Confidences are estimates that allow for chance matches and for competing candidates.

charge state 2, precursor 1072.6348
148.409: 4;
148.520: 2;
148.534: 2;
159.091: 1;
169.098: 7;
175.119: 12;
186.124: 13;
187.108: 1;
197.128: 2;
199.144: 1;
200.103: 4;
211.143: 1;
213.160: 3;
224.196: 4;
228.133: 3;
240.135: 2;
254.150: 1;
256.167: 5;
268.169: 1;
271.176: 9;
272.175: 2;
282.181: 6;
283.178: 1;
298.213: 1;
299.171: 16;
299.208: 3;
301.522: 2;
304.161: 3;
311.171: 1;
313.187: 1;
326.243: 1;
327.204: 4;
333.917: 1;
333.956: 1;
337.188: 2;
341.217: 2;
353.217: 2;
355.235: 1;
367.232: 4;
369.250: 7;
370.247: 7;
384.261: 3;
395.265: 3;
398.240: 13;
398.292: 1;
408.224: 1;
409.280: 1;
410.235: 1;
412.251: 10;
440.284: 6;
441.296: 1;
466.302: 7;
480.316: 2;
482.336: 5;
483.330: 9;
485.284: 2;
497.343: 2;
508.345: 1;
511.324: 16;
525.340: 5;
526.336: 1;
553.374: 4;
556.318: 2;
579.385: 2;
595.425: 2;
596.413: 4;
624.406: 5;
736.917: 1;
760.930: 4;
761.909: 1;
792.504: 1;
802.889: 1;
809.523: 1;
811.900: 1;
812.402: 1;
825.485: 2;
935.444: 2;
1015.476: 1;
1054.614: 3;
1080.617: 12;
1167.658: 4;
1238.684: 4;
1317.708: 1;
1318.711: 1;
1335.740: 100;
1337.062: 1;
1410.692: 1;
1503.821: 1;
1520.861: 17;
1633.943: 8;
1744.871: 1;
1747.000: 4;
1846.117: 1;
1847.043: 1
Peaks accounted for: 175.119 [y1 +R], 485.284 [y5], 556.318 [y6 +A], 1080.617 [y12], 1167.658 [y13 +S], 1238.684 [y14 +A], 1335.740 [y15 +P], 1520.861 [y16 +K[Carbamidomethyl]], 760.930 [y16²⁺], 1633.943 [y17 +L], 200.103 [b3 +AAG], 299.171 [b4 +V], 398.240 [b5 +V], 511.324 [b6 +L], 624.406 [b7 +L], 809.523 [b8 +K[Carbamidomethyl]], 1318.711 [y15-NH3], 1503.821 [y16-NH3], 792.504 [b8-NH3], 271.176 [a4], 370.247 [a5], 483.330 [a6], 596.413 [a7], 169.098 [PA internal], 197.128 [PV internal], 199.144 [VV internal], 213.160 [VL internal], 228.133 [AGV internal], 254.150 [GPV internal], 256.167 [GVV internal], 283.178 [K[Carbamidomethyl]P internal], 299.208 [LK[Carbamidomethyl] internal], 311.171 [GGPV internal], 326.243 [VLL internal], 327.204 [AGVV internal], 341.217 [GVIA internal], 369.250 [GVVL internal]
Ranked matches:
#1 AAGVVLLK[Carbamidomethyl]PASPGTGVIAGGPVR (fairly confident, 90%)
Molecular formula: C96H166N28O27 | Calculated monoisotopic mass: 2143.2477 Da | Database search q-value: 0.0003 | Neutral mass: 2143.255 Da | Order not fixed by the main ion series: A1-G3, P12-I17, G19-V22

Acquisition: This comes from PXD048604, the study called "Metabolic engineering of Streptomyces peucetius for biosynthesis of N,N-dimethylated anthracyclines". The sample under study is from Streptomyces peucetius subsp. caesius. The proteins had been digested by trypsin. Precursors were fragmented using HCD; instrument: Q Exactive HF.